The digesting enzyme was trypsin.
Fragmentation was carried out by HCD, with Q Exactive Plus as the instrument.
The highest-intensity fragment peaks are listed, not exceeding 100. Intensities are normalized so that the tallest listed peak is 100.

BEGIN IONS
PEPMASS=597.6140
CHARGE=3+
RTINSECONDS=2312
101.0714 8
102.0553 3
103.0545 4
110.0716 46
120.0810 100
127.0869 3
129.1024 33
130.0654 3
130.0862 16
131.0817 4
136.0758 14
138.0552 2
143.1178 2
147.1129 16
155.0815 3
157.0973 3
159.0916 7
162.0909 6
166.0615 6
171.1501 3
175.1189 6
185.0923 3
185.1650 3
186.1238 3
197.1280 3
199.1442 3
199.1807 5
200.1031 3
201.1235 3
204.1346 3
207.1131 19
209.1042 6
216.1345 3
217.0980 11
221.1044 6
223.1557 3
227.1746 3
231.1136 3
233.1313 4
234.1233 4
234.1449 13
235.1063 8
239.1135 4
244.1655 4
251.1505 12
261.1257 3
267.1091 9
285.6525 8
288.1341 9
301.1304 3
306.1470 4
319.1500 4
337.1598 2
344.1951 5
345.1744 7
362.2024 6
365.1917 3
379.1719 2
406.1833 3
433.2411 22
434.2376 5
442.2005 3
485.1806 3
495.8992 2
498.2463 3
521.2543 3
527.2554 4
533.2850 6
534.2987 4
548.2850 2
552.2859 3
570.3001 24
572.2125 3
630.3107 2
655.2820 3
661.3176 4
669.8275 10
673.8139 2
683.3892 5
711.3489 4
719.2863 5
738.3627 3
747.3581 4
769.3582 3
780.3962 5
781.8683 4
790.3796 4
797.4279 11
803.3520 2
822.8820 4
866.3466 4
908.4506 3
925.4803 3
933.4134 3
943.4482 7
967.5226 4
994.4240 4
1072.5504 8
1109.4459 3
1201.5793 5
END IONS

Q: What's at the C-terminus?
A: That is lysine (K).

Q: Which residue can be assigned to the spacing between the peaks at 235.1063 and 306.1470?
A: Subtraction gives 71.0407, which matches the residue mass of alanine (A) (71.0371).

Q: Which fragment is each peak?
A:
147.1129,y1 +K
234.1449,y2 +S
362.2024,y3 +Q
433.2411,y4 +A
570.3001,y5 +H
285.6525,y5++
683.3892,y6 +L
797.4279,y7 +N
925.4803,y8 +Q
1072.5504,y9 +F
1201.5793,y10 +E
669.8275,y11++ +H
495.8992,y12+++ +M[Oxidation]
235.1063,b2 +FS
306.1470,b3 +A
719.2863,b6 +M[Oxidation]HE
866.3466,b7 +F
994.4240,b8 +Q
129.1024,y1-H2O
130.0862,y1-NH3
216.1345,y2-H2O
344.1951,y3-H2O
345.1744,y3-NH3
552.2859,y5-H2O
780.3962,y7-NH3
908.4506,y8-NH3
661.3176,y11-NH3++
217.0980,b2-H2O
288.1341,b3-H2O
655.2820,b6-CH4SO
207.1131,a2
200.1031,int AQ
209.1042,int HA
223.1557,int LH-CO
239.1135,int HE-CO
251.1505,int LH
267.1091,int HE
337.1598,int HAQ
365.1917,int NLH
485.1806,int AM[Oxidation]HE
101.0714,imm Q
102.0553,imm E
110.0716,imm H
120.0810,imm F

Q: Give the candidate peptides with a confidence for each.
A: FSAM[Oxidation]HEFQNLHAQSK
Conf.: very high, 99%